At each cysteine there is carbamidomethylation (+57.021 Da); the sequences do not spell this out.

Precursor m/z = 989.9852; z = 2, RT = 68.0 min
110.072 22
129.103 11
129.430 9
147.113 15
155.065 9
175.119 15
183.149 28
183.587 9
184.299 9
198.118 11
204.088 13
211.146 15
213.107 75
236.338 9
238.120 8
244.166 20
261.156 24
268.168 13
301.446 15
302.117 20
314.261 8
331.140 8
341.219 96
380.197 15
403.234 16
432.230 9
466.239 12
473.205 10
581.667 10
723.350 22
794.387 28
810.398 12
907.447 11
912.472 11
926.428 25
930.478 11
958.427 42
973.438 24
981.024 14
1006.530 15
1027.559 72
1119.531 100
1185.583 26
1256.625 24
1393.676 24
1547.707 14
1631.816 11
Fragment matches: 175.12 [y1 +R], 466.24 [y4 +AYG], 973.44 [y9], 1185.58 [y11 +LV], 1256.63 [y12 +A], 1393.68 [y13 +H], 473.21 [b4], 723.35 [b6 +IH], 794.39 [b7 +A], 907.45 [b8 +L], 1006.53 [b9 +V], 110.07 [immonium H]
Leading candidate: TNEQIHALVAAYSDAYGR
Confidence: 90%
PTMs: none
Share of listed intensity explained: 23%
Cleavages seen: 8 of 17
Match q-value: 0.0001
Source protein: Annexin (anxa6, A8KBY8)
Protein's organism: Danio rerio
Order not shown by the fragments: T1-Q4, A10-D14, A15-G17

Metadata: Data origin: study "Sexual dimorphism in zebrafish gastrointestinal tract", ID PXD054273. Taxon: Danio rerio. Sample details: material: gastrointestinal tract. The peptides come from proteins digested with trypsin. The instrument was Q Exactive HF, and the fragmentation method was HCD.